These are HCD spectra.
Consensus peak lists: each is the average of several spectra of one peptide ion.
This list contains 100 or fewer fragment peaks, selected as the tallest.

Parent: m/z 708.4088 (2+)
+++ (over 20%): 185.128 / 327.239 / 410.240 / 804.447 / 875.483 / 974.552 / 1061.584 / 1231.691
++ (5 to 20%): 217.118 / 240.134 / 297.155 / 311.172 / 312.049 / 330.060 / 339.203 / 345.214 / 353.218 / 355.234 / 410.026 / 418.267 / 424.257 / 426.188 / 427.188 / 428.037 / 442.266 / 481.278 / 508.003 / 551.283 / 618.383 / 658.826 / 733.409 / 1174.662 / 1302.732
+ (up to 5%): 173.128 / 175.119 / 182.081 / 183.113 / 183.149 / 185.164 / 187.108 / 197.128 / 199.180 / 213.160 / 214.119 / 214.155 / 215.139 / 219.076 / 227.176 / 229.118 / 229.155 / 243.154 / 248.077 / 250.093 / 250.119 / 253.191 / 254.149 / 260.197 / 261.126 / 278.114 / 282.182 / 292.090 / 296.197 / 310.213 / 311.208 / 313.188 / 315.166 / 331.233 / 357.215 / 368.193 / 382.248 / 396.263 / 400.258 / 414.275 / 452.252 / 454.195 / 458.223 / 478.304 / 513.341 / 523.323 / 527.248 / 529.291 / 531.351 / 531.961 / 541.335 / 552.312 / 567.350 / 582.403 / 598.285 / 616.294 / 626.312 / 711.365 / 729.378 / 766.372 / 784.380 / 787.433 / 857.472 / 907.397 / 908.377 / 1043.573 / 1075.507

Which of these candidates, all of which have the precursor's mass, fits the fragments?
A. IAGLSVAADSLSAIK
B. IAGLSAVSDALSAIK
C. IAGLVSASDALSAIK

Option: A; peptide: IAGLSVAADSLSAIK.

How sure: near certain, 99%
Ion assignments:
185.128  b2
187.108  internal-SV
214.155  a3
260.197  y2
327.239  a4
331.233  y3
355.234  b4
357.215  internal-GLSV
400.258  y4-H2O
414.275  a5
418.267  y4
424.257  b5-H2O
442.266  b5
513.341  y5-H2O
523.323  b6-H2O
531.351  y5
541.335  b6
618.383  y6
733.409  y7
804.447  y8
857.472  y9-H2O
875.483  y9
974.552  y10
1043.573  y11-H2O
1061.584  y11
1174.662  y12
1231.691  y13
1302.732  y14